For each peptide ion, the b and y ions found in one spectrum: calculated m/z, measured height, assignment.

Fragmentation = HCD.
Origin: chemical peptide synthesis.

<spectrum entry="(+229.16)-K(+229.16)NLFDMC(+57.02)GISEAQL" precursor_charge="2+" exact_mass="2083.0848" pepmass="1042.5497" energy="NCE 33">
<mz_values>260.160 331.198 587.428 684.364 701.471 712.875 769.417 812.933 814.555 877.455 912.973 961.624 977.002 1076.651 1207.691 1367.722 1424.743 1537.827 1753.902</mz_values>
<intensity_values>130 60 130 260 50 999 769 559 70 749 549 70 300 300 80 40 130 50 40</intensity_values>
<ann>"y2" "y3" "b1" "b7++" "b2" "b8++" "b9++" "b10++" "b3" "b11++" "b12++" "b4" "b13++" "b5" "b6" "b7" "b8" "b9" "b11"</ann>
</spectrum>

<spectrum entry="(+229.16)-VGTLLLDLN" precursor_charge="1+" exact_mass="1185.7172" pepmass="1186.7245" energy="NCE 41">
<mz_values>133.061 329.239 386.260 487.308 600.392 713.476 826.560 941.587</mz_values>
<intensity_values>10 290 350 999 619 220 50 170</intensity_values>
<ann>"y1" "b1" "b2" "b3" "b4" "b5" "b6" "b7"</ann>
</spectrum>

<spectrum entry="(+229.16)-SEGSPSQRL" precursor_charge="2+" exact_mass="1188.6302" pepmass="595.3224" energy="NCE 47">
<mz_values>132.102 288.203 317.202 416.262 446.245 503.266 529.775 590.298 600.346 687.378 744.400 774.383 873.442</mz_values>
<intensity_values>50 80 220 40 240 380 70 999 100 40 190 170 50</intensity_values>
<ann>"y1" "y2" "b1" "y3" "b2" "b3" "b8++" "b4" "y5" "y6" "y7" "b6" "y8"</ann>
</spectrum>

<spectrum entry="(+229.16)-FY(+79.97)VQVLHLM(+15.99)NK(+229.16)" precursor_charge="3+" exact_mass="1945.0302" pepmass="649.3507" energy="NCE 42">
<mz_values>319.181 376.276 377.239 444.252 490.319 500.794 598.807 620.268 637.354 655.349 719.337 750.438 847.395 887.497 946.464 1000.581 1059.548 1196.607</mz_values>
<intensity_values>10 370 230 120 480 10 140 509 160 20 549 110 999 40 579 10 360 10</intensity_values>
<ann>"y3++" "y1" "b1" "y5++" "y2" "y6++" "b7++" "b2" "y3" "b8++" "b3" "y4" "b4" "y5" "b5" "y6" "b6" "b7"</ann>
</spectrum>

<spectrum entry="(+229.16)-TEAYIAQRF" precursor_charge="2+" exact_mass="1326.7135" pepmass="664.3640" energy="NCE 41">
<mz_values>166.086 322.187 331.218 450.246 460.260 521.283 531.298 581.825 634.367 694.361 797.430 807.445 868.468 878.482 997.510</mz_values>
<intensity_values>50 60 120 40 330 70 689 40 60 999 50 360 160 150 80</intensity_values>
<ann>"y1" "y2" "b1" "y3" "b2" "y4" "b3" "b8++" "y5" "b4" "y6" "b5" "y7" "b6" "y8"</ann>
</spectrum>

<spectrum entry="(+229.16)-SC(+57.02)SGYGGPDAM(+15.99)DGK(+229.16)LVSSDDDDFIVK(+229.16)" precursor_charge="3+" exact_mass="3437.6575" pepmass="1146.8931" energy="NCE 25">
<mz_values>376.276 475.344 735.497 850.524 898.393 929.429 965.551 985.971 998.554 1035.505 1080.578 1110.472 1129.585 1165.104 1180.051 1237.564 1295.078 1352.591 1369.668 1443.572 1482.668</mz_values>
<intensity_values>133 67 266 133 67 67 133 67 999 200 133 266 67 400 133 200 133 200 67 266 67</intensity_values>
<ann>"y1" "y2" "y4" "y5" "b7" "b14++" "y6" "b15++" "y14++" "b16++" "y7" "b9" "y16++" "y17++" "b19++" "b20++" "b21++" "b22++" "y10" "b12" "b24++"</ann>
</spectrum>

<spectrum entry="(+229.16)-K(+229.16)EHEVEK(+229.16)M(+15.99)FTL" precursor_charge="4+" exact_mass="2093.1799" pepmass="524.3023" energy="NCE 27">
<mz_values>132.102 233.150 328.196 358.739 361.218 380.218 404.233 427.268 491.790 523.319 541.324 572.330 605.845 621.353 655.036 884.511 1013.554</mz_values>
<intensity_values>140 300 70 10 80 40 100 100 999 460 100 809 100 879 470 20 20</intensity_values>
<ann>"y1" "y2" "b4+++" "b2++" "b5+++" "y3" "b6+++" "b3++" "b4++" "b7+++" "b5++" "b8+++" "b6++" "b9+++" "b10+++" "y5" "y6"</ann>
</spectrum>

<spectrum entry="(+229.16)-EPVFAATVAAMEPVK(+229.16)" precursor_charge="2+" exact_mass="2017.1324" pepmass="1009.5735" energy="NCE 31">
<mz_values>359.213 376.276 456.266 475.344 555.334 572.397 701.440 702.402 773.440 830.471 832.480 844.477 903.517 945.524 974.554 1044.593 1073.623 1115.630 1174.670 1186.667 1245.707 1316.745 1317.707 1446.750 1463.813 1642.871 1659.934</mz_values>
<intensity_values>849 480 50 30 190 999 230 240 230 20 170 200 210 180 290 140 110 140 110 110 130 90 90 120 40 10 80</intensity_values>
<ann>"b1" "y1" "b2" "y2" "b3" "y3" "y4" "b4" "b5" "y14++" "y5" "b6" "y6" "b7" "y7" "b8" "y8" "b9" "y9" "b10" "y10" "y11" "b11" "b12" "y12" "b14" "y14"</ann>
</spectrum>

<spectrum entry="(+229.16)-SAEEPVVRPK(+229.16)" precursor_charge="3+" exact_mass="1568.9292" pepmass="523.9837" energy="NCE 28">
<mz_values>237.168 317.202 376.276 462.813 473.328 517.282 527.335 549.311 591.856 597.838 627.374 646.325 842.446</mz_values>
<intensity_values>20 20 10 999 170 120 220 120 10 20 40 360 40</intensity_values>
<ann>"y2++" "b1" "y1" "y6++" "y2" "b3" "y7++" "b8++" "y8++" "b9++" "y9++" "b4" "b6"</ann>
</spectrum>

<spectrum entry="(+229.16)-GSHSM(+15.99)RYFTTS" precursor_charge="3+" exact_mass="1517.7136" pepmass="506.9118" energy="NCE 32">
<mz_values>106.050 207.098 256.145 287.192 299.661 374.224 451.229 511.283 532.761 598.315 606.295 656.819 707.343 1008.445</mz_values>
<intensity_values>999 981 454 145 200 363 454 345 200 672 581 618 254 145</intensity_values>
<ann>"y1" "y2" "b3++" "b1" "b4++" "b2" "b6++" "b3" "b7++" "b4" "b8++" "b9++" "b10++" "y8"</ann>
</spectrum>

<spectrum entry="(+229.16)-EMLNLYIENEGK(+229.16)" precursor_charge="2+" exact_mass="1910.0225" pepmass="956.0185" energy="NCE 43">
<mz_values>359.213 376.276 433.297 490.253 562.340 603.337 676.383 717.380 805.425 830.464 918.509 993.528 1081.573 1106.612</mz_values>
<intensity_values>999 150 310 549 80 250 100 460 70 170 50 70 30 20</intensity_values>
<ann>"b1" "y1" "y2" "b2" "y3" "b3" "y4" "b4" "y5" "b5" "y6" "b6" "y7" "b7"</ann>
</spectrum>

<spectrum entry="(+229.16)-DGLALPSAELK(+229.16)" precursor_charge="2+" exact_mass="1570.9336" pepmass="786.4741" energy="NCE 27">
<mz_values>345.197 376.276 402.219 489.360 515.303 586.340 618.402 689.440 699.424 776.472 873.524 954.546 986.608 1057.646 1083.588 1196.672 1227.751</mz_values>
<intensity_values>180 170 50 130 160 380 60 40 869 40 999 20 160 100 60 50 60</intensity_values>
<ann>"b1" "y1" "b2" "y2" "b3" "b4" "y3" "y4" "b5" "y5" "y6" "b8" "y7" "y8" "b9" "b10" "y10"</ann>
</spectrum>

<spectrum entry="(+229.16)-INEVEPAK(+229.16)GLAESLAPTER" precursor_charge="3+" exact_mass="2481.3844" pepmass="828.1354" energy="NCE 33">
<mz_values>175.119 304.162 343.254 457.297 502.262 573.299 586.340 670.403 685.408 698.914 750.933 755.456 773.415 786.451 790.974 814.451 834.978 855.496 899.012 899.499 902.458 949.033 955.554 973.495 982.541 991.072 1013.555 1070.576 1086.579 1143.600 1154.644</mz_values>
<intensity_values>460 30 350 80 220 100 240 320 170 150 110 290 240 60 170 659 999 290 150 300 80 170 170 110 40 370 50 260 40 120 140</intensity_values>
<ann>"y1" "y2" "b1" "b2" "y4" "y5" "b3" "b8++" "b4" "b9++" "y12++" "b10++" "y7" "y13++" "b11++" "b5" "y14++" "b12++" "b13++" "y15++" "y8" "y16++" "b14++" "y9" "b7" "b15++" "y17++" "y18++" "y10" "y11" "b18++"</ann>
</spectrum>

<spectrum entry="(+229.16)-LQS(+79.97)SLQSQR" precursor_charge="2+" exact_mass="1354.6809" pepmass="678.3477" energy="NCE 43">
<mz_values>175.119 303.178 343.254 390.210 471.313 518.268 631.352 718.384 838.427</mz_values>
<intensity_values>999 130 589 170 260 100 130 100 10</intensity_values>
<ann>"y1" "y2" "b1" "y3" "b2" "y4" "y5" "y6" "b5"</ann>
</spectrum>